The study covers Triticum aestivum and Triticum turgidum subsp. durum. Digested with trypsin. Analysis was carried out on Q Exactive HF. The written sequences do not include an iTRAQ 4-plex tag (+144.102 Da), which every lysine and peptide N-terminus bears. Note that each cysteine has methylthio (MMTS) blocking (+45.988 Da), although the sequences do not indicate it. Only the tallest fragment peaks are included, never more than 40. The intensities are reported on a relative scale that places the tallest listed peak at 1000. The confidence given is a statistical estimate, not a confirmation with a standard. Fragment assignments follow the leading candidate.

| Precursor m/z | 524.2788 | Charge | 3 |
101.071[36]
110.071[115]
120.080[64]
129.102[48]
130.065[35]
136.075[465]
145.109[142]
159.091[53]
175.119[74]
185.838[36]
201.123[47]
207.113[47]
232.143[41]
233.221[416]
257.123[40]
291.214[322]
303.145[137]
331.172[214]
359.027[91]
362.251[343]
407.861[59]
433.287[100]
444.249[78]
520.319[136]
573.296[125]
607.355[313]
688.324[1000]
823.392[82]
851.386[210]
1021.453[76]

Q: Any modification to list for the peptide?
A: Negative.

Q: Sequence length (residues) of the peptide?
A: Residue count: 12.

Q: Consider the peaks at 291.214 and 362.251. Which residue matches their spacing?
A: A gap of 71.037 fits alanine (A), residue mass 71.037.

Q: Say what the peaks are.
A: 688.324 (b5) | 136.075 (Y immonium) | 362.251 (y2) | 291.214 (y1) | 607.355 (y5) | 331.172 (b2) | 851.386 (b6) | 145.109 (cleaved tag) | 520.319 (y4) | 573.296 (b4) | 433.287 (y3) | 823.392 (a6) | 201.123 (internal-LS)

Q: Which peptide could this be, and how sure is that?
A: ADIEDYLSSAAK, probability 0.99

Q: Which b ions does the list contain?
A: b2, b4, b5 and b6.

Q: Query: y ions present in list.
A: y1, y2, y3, y4 and y5.

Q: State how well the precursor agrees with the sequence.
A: Theoretical m/z = 524.2783, thus error = +1.0 ppm.